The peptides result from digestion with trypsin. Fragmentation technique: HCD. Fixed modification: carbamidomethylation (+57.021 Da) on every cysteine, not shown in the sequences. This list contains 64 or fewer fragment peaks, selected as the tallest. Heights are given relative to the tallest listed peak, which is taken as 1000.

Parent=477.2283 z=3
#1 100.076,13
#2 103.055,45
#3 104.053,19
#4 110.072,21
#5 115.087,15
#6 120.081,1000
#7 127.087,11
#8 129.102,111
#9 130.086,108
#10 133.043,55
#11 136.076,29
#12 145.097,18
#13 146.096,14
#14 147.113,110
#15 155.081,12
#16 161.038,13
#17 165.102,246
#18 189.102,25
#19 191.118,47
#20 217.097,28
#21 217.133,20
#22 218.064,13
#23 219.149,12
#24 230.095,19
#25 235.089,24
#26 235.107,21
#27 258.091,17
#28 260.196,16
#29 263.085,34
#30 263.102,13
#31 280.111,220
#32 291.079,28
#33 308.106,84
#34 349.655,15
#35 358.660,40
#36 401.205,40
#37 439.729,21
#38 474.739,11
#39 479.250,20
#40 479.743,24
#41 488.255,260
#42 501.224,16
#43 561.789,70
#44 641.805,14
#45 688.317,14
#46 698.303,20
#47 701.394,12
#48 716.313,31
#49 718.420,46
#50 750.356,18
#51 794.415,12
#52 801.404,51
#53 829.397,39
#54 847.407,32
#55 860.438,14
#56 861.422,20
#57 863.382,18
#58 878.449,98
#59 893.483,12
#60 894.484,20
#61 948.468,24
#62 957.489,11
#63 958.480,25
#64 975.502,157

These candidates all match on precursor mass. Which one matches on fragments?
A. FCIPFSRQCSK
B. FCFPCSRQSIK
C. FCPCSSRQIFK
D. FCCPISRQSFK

Answer: B

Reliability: 99%
Ions assigned: immonium F (120.081), y_1-H2O (129.102), y_1-NH3 (130.086), immonium C(cam) (133.043), y_1 (147.113), PC-CO internal (230.095), PC internal (258.091), y_2 (260.196), a_2 (280.111), b_2 (308.106), y_7++ (439.729), y_8-H2O++ (479.250), y_8-NH3++ (479.743), y_8++ (488.255), PCSR internal (501.224), y_9++ (561.789), y_10++ (641.805), y_6-NH3 (701.394), PCSRQS internal (716.313), y_6 (718.420), y_7-H2O (860.438), y_7-NH3 (861.422), y_7 (878.449), y_8-H2O (957.489), y_8-NH3 (958.480), y_8 (975.502)